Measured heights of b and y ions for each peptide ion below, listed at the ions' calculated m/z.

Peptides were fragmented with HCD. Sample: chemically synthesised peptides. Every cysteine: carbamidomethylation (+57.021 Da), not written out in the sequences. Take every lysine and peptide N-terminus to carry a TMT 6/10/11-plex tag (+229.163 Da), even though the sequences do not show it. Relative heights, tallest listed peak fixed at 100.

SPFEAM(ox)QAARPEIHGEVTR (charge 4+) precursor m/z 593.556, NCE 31
175.119 13 y1
317.202 13 b1
349.683 39 y6²⁺
375.235 4 y3
406.225 35 y7²⁺
488.595 4 y13³⁺
504.278 9 y4
537.607 17 y14³⁺
561.299 100 y5
597.323 4 y10²⁺
604.308 13 b14³⁺
623.316 4 b15³⁺
632.841 26 y11²⁺
668.360 61 y12²⁺
685.674 4 y18³⁺
690.366 52 b4
698.358 13 y6
699.353 9 b17³⁺
716.366 4 b11²⁺
732.389 74 y13²⁺
761.403 43 b5
780.888 57 b12²⁺
805.907 35 y14²⁺
811.442 4 y7
837.430 48 b13²⁺
841.426 13 y15²⁺
905.959 4 b14²⁺
908.439 4 b6
1037.537 4 y9

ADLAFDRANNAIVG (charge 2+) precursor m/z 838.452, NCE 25
175.108 2 y2
301.207 6 b1
416.234 27 b2
509.780 2 b7²⁺
529.318 4 b3
600.355 5 b4
602.320 5 b9²⁺
659.341 6 b10²⁺
694.860 20 b11²⁺
751.402 100 b12²⁺
800.936 95 b13²⁺
814.453 18 y8
862.451 19 b6
1076.548 4 y10
1147.585 2 y11
1260.670 15 y12
1375.696 3 y13

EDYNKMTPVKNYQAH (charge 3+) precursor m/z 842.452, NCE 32
156.077 62 y1
227.114 21 y2
355.172 6 y3
359.213 8 b1
474.240 37 b2
518.236 5 y4
554.806 18 b5²⁺
593.333 14 y8²⁺
620.326 23 b6²⁺
632.279 5 y5
637.303 6 b3
670.850 53 b7²⁺
768.910 9 b9²⁺
947.539 5 b10²⁺
989.537 5 y6
1004.561 19 b11²⁺
1026.559 20 y13²⁺
1084.072 6 y14²⁺
1086.092 8 b12²⁺
1108.604 11 b5
1150.122 29 b13²⁺
1185.640 100 b14²⁺
1286.705 7 y9
1340.692 6 b7

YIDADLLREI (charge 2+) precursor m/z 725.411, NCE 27
393.234 19 b1
506.318 10 b2
530.330 4 y4
595.343 38 b8²⁺
621.345 80 b3
643.414 100 y5
659.864 29 b9²⁺
758.441 3 y6
807.409 90 b5
829.478 78 y7
920.493 13 b6
944.505 9 y8
1033.577 6 b7
1057.589 11 y9

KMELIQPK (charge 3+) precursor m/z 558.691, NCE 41
237.168 5 y2²⁺
294.218 8 b1²⁺
359.738 9 b2²⁺
376.276 34 y1
424.259 100 b3²⁺
473.328 91 y2
480.801 45 b4²⁺
537.343 18 b5²⁺
587.428 6 b1
601.387 20 y3
714.471 5 y4
718.469 4 b2
827.555 3 y5
847.511 19 b3
956.598 1 y6
960.595 15 b4
1073.679 7 b5
1087.638 2 y7
1201.738 4 b6

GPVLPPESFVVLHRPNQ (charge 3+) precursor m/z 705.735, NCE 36
147.076 1 y1
261.119 1 y2
287.192 4 b1
326.170 6 y5²⁺
358.172 5 y3
382.712 4 y6²⁺
432.246 3 y7²⁺
481.780 2 y8²⁺
483.313 31 b3
514.273 8 y4
555.314 1 y9²⁺
596.397 100 b4
598.830 1 y10²⁺
651.332 24 y5
693.450 2 b5
711.878 2 y12²⁺
760.404 10 y13²⁺
764.416 19 y6
863.485 21 y7
879.517 1 b14²⁺
919.545 3 b7
962.553 8 y8
1006.577 5 b8
1109.621 3 y9
1153.646 3 b9
1196.653 4 y10
1252.714 1 b10
1325.696 2 y11
1422.749 5 y12

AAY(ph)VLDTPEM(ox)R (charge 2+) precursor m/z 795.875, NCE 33
175.119 22 y1
301.207 38 b1
322.154 22 y2
372.244 17 b2
548.250 15 y4
615.274 16 b3
649.297 66 y5
714.343 21 b4
827.427 16 b5
877.408 2 y7
942.453 100 b6
976.477 2 y8
1043.501 14 b7
1219.506 1 y9
1269.597 10 b9
1290.544 3 y10
1416.632 2 b10

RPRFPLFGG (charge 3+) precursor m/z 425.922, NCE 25
133.061 59 y2
193.639 12 b1²⁺
280.129 26 y3
320.216 7 b3²⁺
393.750 19 b4²⁺
498.819 100 b6²⁺
572.353 72 b7²⁺
600.864 16 b8²⁺

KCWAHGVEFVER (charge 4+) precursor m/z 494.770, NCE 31
175.119 18 y1
275.653 2 y4²⁺
294.218 1 b1²⁺
304.162 9 y2
374.233 5 b2²⁺
381.216 47 b5³⁺
400.223 81 b6³⁺
403.230 15 y3
410.540 1 y10³⁺
433.246 15 b7³⁺
467.273 26 b3²⁺
476.260 32 b8³⁺
486.749 10 y8²⁺
502.791 100 b4²⁺
525.283 7 b9³⁺
550.298 41 y4
571.321 28 b5²⁺
599.831 34 b6²⁺
601.320 3 b11³⁺
649.366 6 b7²⁺
679.341 72 y5
713.887 11 b8²⁺
778.409 15 y6
787.421 4 b9²⁺
835.431 44 y7
972.490 4 y8
1004.575 4 b4
1043.527 1 y9

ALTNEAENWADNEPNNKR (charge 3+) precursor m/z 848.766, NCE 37
175.119 24 y1
266.692 5 y2²⁺
301.207 57 b1
323.714 4 y3²⁺
414.291 40 b2
429.261 84 y5²⁺
493.783 9 y6²⁺
515.339 28 b3
532.377 7 y2
550.804 100 y7²⁺
608.318 8 y8²⁺
629.382 34 b4
643.836 9 y9²⁺
646.420 4 y3
736.876 13 y10²⁺
758.425 57 b5
760.463 4 y4
793.897 15 y11²⁺
829.462 42 b6
857.515 59 y5
893.937 14 y13²⁺
958.504 46 b7
986.558 7 y6
1015.480 7 y15²⁺
1066.004 13 y16²⁺
1072.547 49 b8
1100.601 28 y7
1122.546 10 y17²⁺
1185.590 19 b17²⁺
1215.628 21 y8
1258.627 7 b9
1286.665 25 y9
1329.664 5 b10
1444.691 14 b11
1472.744 7 y10
1558.734 3 b12
1586.787 6 y11
1687.776 3 b13
1715.830 3 y12
1786.867 2 y13

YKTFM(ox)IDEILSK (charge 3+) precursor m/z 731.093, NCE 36
375.749 9 b2²⁺
376.276 36 y1
393.234 9 b1
426.273 14 b3²⁺
463.308 83 y2
499.807 45 b4²⁺
573.325 33 b5²⁺
576.392 100 y3
629.867 9 b6²⁺
687.381 41 b7²⁺
689.476 35 y4
750.491 4 b2
751.902 58 b8²⁺
808.444 18 b9²⁺
818.518 47 y5
851.539 4 b3
864.986 5 b10²⁺
900.023 3 y11²⁺
908.502 4 b11²⁺
933.545 38 y6
998.608 7 b4
1046.630 18 y7
1145.643 2 b5
1193.665 2 y8
1258.727 1 b6
1373.754 1 b7
1502.797 1 b8
1815.997 2 b11

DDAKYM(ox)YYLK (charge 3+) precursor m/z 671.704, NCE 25
345.197 21 b1
376.276 29 y1
444.763 19 b4²⁺
460.224 77 b2
489.360 26 y2
526.295 28 b5²⁺
531.261 4 b3
599.813 41 b6²⁺
652.423 25 y3
681.344 34 b7²⁺
741.925 4 y7²⁺
762.876 31 b8²⁺
777.444 100 y8²⁺
815.486 22 y4
819.418 26 b9²⁺
834.957 23 y9²⁺
888.519 4 b4
962.522 7 y5